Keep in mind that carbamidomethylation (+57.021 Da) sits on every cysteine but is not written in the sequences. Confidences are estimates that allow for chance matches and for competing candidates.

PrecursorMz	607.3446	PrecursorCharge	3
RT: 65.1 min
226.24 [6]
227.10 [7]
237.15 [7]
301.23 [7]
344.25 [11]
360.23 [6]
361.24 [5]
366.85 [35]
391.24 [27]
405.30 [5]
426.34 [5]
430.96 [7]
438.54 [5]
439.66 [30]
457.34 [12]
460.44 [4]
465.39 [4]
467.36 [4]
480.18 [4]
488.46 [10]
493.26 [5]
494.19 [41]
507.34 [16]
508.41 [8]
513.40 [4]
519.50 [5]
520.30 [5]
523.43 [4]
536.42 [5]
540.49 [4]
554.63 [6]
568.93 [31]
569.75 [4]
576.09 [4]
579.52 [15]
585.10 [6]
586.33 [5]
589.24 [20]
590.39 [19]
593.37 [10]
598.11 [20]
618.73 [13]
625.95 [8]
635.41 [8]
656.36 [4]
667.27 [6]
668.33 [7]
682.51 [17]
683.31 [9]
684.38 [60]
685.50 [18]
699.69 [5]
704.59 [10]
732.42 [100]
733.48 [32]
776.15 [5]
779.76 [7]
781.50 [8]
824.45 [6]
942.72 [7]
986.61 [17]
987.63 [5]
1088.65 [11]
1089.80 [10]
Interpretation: (carb)-GQDIKVPPPLPQFGRK
Match confidence: moderate, 80%
Precursor neutral mass: 1819.012 Da
Identified fragments:
b3: 344.25
y3: 360.23
y6++: 366.85
b7++: 391.24
b8++: 439.66
b4: 457.34
b9++: 488.46
y4: 507.34
y9++: 520.30
y10++: 568.93
b11++: 593.37
y11++: 618.73
y5: 635.41
a6: 656.36
y12++: 682.51
b6: 684.38
b6 13C: 685.50
y6: 732.42
y6 13C: 733.48
b7: 781.50
y8: 942.72
b10: 1088.65
b10 13C: 1089.80

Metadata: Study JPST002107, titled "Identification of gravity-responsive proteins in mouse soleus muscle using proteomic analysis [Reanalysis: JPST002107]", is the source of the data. Organism(s): Mus musculus. Sample conditions: strain: C57BL/6J; material: soleus muscle; treatment: spaceflight. Digestion: trypsin. The instrument was LTQ Orbitrap Elite. Fragment m/z values are accurate only to about 0.5.